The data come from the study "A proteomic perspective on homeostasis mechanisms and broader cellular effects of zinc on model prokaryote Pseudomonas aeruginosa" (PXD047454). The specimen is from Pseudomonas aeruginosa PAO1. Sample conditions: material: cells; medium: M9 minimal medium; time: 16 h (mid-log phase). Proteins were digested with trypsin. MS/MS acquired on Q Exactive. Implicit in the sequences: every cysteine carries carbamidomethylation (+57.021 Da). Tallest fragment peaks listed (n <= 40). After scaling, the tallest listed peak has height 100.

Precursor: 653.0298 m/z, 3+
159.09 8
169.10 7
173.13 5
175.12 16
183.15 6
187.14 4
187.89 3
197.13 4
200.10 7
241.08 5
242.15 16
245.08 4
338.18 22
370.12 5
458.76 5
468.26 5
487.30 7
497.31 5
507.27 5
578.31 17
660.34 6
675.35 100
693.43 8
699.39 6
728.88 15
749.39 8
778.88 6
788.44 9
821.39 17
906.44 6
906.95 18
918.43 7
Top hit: AGIAALTIEDTLLPAQFGR - fairly high
Formula: C88H145N23O27 | Calculated mass: 1956.0680 Da | Precursor mass error: -0.2 ppm | Intensity explained: 60% | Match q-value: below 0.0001 | From protein: Oxaloacetate decarboxylase (PA4872, Q9HUU1) | Organism: Pseudomonas aeruginosa | Neutral mass: 1956.068 Da | Residues whose order the peaks leave open: A1-I3, A4-L6, T7-L12, Q16-G18
Annotation:
- 175.12: y(1)
- 507.27: y(4)
- 578.31: y(5)
- 675.35: y(6)
- 338.18: y(6)++
- 788.44: y(7)
- 242.15: b(3)
- 497.31: b(6)
- 693.43: b(8)-H2O
- 169.10: internal PA
- 200.10: internal AQ
- 245.08: internal ED